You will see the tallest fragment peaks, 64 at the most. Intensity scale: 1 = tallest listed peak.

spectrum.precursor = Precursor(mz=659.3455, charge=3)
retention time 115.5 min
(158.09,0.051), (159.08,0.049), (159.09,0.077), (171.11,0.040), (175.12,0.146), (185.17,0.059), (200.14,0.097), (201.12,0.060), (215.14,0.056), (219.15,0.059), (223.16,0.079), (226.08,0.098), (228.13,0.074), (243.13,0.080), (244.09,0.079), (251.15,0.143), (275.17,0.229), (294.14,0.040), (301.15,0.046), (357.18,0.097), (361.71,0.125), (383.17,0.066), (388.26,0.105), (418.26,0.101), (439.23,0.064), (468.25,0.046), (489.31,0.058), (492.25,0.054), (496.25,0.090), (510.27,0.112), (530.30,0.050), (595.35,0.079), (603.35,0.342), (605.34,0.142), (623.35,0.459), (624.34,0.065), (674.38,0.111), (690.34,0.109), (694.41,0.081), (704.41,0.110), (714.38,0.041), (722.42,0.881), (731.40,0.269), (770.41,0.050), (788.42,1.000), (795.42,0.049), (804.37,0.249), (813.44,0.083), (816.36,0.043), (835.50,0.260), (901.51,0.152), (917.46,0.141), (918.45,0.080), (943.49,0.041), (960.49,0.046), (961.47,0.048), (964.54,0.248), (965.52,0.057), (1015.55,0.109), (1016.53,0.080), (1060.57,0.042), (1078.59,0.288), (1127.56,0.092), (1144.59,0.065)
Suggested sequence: EKLDN[+0.9840]LVFVINC[+57.0215]NLQR, probability 0.85; something unlisted, probability 0.15
Molecular formula: C86H142N24O27S; Theoretical neutral mass: 1975.0197 Da; Mass error: -2.5 ppm; Intensity explained: 13%; Cleavages seen: 8 of 15; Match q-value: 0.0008; Source protein: Pyruvate dehydrogenase E1 component (aceE, Q1LP44); Protein positions: 255-270; Organism: Cupriavidus metallidurans; Precursor neutral mass: 1975.015 Da; Stretches of unproven order: E1-L6, N13-Q15
Fragment matches: y1-NH3 (158.09) | y1 (175.12) | b4-H2O (468.25) | y4 (530.30) | y5 (690.34) | b6 (714.38) | b7-H2O (795.42) | y6 (804.37) | b7 (813.44) | y7 (917.46) | b8-NH3 (943.49) | b8 (960.49) | y8 (1016.53)

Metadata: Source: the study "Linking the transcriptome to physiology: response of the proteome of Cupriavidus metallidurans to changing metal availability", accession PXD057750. Organism of origin: Cupriavidus metallidurans CH34. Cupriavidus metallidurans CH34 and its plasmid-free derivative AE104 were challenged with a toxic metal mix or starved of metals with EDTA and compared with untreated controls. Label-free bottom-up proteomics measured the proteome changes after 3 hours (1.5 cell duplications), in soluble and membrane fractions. Sample details: medium: Tris-buffered mineral salt medium with sodium gluconate. The peptides come from proteins digested with trypsin. Tandem mass spectra were obtained on Orbitrap Exploris 480 by means of HCD fragmentation.